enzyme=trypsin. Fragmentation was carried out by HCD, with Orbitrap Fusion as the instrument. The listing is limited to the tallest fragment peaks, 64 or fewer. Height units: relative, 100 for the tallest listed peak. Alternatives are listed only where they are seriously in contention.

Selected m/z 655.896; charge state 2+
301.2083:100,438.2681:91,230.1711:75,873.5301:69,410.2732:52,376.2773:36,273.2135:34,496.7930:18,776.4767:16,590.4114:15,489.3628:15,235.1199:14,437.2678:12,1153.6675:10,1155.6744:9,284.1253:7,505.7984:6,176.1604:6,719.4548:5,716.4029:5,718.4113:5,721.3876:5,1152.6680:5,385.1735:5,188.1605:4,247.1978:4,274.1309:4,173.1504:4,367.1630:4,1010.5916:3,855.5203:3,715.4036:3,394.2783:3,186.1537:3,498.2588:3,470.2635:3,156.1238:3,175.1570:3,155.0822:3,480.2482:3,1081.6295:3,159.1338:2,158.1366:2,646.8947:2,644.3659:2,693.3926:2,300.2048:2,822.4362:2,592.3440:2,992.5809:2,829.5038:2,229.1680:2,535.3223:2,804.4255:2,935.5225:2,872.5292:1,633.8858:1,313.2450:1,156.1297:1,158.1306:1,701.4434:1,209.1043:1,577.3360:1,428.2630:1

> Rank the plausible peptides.
[+229.1629]-AHPGETLK[+229.1629] (99%)

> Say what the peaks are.
y1	376.2773
y2	489.3628
y3	590.4114
y4	719.4548
y5	776.4767
y6	873.5301
y6^2	437.2678
y7	1010.5916
y7^2	505.7984
b1	301.2083
b2	438.2681
b3	535.3223
b4	592.3440
b5	721.3876
b6	822.4362
b7	935.5225
y4-H2O	701.4434
y6-H2O	855.5203
y6-H2O^2	428.2630
y7-H2O	992.5809
y7-H2O^2	496.7930
b6-H2O	804.4255
a1	273.2135
a2	410.2732
a5	693.3926
p-H2O^2	646.8947
PG internal	155.0822
HP internal	235.1199
PGE internal	284.1253
PGET internal	385.1735
PGETL internal	498.2588
whole tag	230.1711